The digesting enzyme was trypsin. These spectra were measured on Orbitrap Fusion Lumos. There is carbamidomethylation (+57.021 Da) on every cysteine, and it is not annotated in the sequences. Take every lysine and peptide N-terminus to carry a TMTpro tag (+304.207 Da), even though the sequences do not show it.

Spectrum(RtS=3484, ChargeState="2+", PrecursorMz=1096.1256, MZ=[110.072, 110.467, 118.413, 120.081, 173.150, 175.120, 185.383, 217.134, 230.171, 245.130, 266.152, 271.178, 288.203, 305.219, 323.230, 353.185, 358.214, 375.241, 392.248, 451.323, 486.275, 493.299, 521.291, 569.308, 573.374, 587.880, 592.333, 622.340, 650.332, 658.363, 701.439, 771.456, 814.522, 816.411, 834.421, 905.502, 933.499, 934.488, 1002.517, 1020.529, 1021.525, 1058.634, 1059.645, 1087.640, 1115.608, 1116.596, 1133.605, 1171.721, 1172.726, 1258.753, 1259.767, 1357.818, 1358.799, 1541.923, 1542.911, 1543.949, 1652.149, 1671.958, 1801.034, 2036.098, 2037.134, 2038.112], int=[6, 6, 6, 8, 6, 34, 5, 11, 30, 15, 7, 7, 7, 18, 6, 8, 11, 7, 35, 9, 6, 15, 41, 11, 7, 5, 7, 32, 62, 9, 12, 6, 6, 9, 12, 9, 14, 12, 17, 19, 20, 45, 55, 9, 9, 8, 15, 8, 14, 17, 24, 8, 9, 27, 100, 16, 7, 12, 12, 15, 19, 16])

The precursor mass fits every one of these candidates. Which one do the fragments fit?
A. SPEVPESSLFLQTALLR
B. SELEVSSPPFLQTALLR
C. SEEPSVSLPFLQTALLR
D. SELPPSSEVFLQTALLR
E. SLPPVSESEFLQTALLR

Option C: SEEPSVSLPFLQTALLR. Tally of matched b and y ions: 6 for A, 9 for B, 18 for C, 7 for D and 6 for E.

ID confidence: confident
Assigned peaks:
y1+ 175.120
y2+ 288.203
y5+ 573.374
y6+ 701.439
y7+ 814.522
y9+ 1058.634
y10+ 1171.721
y11+ 1258.753
y12+ 1357.818
y14+ 1541.923
y14++ 771.456
b1+ 392.248
b2+ 521.291
b3+ 650.332
b5+ 834.421
b6+ 933.499
b7+ 1020.529
b8+ 1133.605
y2-NH3+ 271.178
b5-H2O+ 816.411
b7-H2O+ 1002.517
b8-H2O+ 1115.608
a2+ 493.299
a3+ 622.340
internal-PF-CO 217.134
internal-PF 245.130
internal-LPF 358.214
internal-PFLQ 486.275
internal-PFLQTA 658.363
imm. F 120.081
b7+ 13C 1021.525
y9+ 13C 1059.645
y11+ 13C 1259.767